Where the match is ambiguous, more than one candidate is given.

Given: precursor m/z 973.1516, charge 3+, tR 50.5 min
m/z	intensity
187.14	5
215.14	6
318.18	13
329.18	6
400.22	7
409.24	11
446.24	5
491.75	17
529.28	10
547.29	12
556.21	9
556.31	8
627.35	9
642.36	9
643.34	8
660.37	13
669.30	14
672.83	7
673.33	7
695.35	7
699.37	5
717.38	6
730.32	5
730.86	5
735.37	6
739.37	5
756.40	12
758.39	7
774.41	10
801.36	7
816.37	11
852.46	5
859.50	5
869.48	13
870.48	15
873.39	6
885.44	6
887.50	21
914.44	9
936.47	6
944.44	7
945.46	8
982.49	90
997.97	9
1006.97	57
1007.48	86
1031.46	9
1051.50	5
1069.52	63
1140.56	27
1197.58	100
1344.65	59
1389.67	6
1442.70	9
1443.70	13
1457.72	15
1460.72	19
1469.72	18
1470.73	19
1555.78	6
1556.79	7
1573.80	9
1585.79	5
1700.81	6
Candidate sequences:
* TLNAFLGGLW(ox)QDGALFGASPEEAFYVK [0.75]
* something else [0.25]
Measured neutral mass: 2916.433 Da
What each peak is:
187.14 a2
215.14 b2
318.18 int FLG
329.18 b3
400.22 b4
409.24 y3
491.75 y8²⁺
529.28 b5-H2O
547.29 b5
556.31 y4
627.35 y5
642.36 b6-H2O
643.34 b6-NH3
660.37 b6
672.83 y12²⁺
673.33 y12²⁺ isotope
739.37 y6-NH3
774.41 b8
859.50 a9
869.48 b9-H2O
870.48 b9-NH3
885.44 y7
887.50 b9
982.49 y8
1006.97 y18-H2O²⁺
1007.48 y18-H2O²⁺ isotope
1069.52 y9
1140.56 y10
1197.58 y11
1344.65 y12
1389.67 b13
1442.70 b14-H2O
1443.70 b14-NH3
1460.72 b14
1555.78 b15-H2O
1556.79 b15-H2O isotope
1573.80 b15
1585.79 y15
1700.81 y16

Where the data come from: Organism(s): Ferrimicrobium acidiphilum DSM 19497. Sample conditions: strain: DSM 19497; material: cells. The proteins had been digested by trypsin. Tandem mass spectra were obtained on Orbitrap Fusion by means of HCD fragmentation.